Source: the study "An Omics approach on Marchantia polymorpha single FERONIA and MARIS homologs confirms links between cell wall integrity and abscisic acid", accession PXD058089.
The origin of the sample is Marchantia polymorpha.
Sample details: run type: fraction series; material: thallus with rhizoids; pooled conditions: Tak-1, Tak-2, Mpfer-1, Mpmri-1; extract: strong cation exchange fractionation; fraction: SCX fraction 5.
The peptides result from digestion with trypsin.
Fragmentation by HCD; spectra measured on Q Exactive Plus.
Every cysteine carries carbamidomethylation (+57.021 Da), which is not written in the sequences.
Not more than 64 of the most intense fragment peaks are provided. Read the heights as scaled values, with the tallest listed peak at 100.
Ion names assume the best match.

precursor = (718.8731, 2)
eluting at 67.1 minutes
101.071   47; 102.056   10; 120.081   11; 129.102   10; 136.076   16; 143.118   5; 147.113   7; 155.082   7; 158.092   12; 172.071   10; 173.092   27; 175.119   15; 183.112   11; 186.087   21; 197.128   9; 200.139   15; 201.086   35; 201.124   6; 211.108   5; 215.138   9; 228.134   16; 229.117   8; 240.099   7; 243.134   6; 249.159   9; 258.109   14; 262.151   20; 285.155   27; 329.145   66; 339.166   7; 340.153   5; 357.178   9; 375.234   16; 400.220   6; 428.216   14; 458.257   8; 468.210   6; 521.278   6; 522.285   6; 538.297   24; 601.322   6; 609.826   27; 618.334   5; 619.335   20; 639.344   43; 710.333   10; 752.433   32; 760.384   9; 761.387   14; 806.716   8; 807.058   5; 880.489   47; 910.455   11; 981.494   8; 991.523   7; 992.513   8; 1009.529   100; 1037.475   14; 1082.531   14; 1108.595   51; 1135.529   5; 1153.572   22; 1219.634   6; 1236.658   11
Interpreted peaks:
175.119: y1+ +R
262.151: y2+ +S
375.234: y3+ +L
538.297: y4+ +Y
639.344: y5+ +T
752.433: y6+ +L
880.489: y7+ +Q
1009.529: y8+ +E
1108.595: y9+ +V
1236.658: y10+ +Q
201.086: b2+ +AE
329.145: b3+ +Q
428.216: b4+ +V
158.092: y1-NH3+
991.523: y8-H2O+
1219.634: y10-NH3+
609.826: y10-H2O++
173.092: a2+
400.220: a4+
183.112: int(LS-H2O)
197.128: int(LT-H2O)
200.139: int(QV-CO)
201.124: int(LS)
211.108: int(VE-H2O)
215.138: int(LT)
228.134: int(QV)
229.117: int(VE)
240.099: int(EQ-H2O)
258.109: int(EQ)
339.166: int(EQV-H2O)
357.178: int(EQV)
101.071: Q immonium
102.056: E immonium
136.076: Y immonium
Proposed peptide: AEQVEQLTYLSR
Est. probability: 99%
Mods: none | Formula: C62H101N17O22 | Error: +0.7 ppm | Matched intensity: 71% | Bond coverage: 10 of 11 | Protein match: Eukaryotic translation initiation factor 3 subunit C (AXG93_1247s1120, A0A176WN22) | Protein positions: 272-283 | Organism: Marchantia polymorpha | Order not shown by the fragments: A1-E2